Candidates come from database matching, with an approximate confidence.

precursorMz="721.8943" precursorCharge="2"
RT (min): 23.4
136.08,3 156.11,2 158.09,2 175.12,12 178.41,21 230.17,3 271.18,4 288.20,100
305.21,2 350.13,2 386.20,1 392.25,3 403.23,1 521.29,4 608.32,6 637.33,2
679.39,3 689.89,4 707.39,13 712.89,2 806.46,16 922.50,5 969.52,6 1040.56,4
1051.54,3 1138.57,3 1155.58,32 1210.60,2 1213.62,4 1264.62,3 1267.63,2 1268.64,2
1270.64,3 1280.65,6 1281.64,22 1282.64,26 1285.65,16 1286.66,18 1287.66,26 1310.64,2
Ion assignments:
175.12 y1+
288.20 y2+
403.23 y3+
637.33 y5+
922.50 y8+
1051.54 y9+
392.25 b1+
521.29 b2+
608.32 b3+
707.39 b4+
806.46 b5+
969.52 b6+
1040.56 b7+
1155.58 b8+
158.09 y1-NH3+
271.18 y2-NH3+
386.20 y3-NH3+
679.39 a4+
712.89 precursor-H2O++
350.13 internal YAD
136.08 Y immonium
305.21 intact tag
Top candidate: (tmtpro)-SESVVYADIR (confidence 99%)
Modifications: a TMTpro tag on the N-terminus
Elemental formula: C57[13C]7H104N14[15N]2O21
Monoisotopic mass: 1441.7737 Da
Precursor error: +0.2 ppm
Intensity explained: 58%
From protein: Myelin protein zero-like protein 1 (MPZL1, O95297)
Residues: 258-267
Protein's organism: Homo sapiens
Observed mass: 1441.774 Da

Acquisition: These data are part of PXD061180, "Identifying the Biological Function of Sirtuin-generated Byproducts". In terms of species, the sample is from Homo sapiens. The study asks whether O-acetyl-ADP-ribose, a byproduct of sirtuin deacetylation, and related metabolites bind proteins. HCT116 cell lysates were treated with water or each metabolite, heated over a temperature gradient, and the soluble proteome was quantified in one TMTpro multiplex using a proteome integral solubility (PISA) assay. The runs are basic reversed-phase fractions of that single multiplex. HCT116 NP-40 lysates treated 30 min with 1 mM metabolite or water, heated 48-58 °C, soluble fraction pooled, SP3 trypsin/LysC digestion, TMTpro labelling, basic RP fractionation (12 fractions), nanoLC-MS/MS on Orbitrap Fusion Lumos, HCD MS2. The digestion used trypsin. Mass spectrometer Orbitrap Fusion Lumos, fragmentation HCD.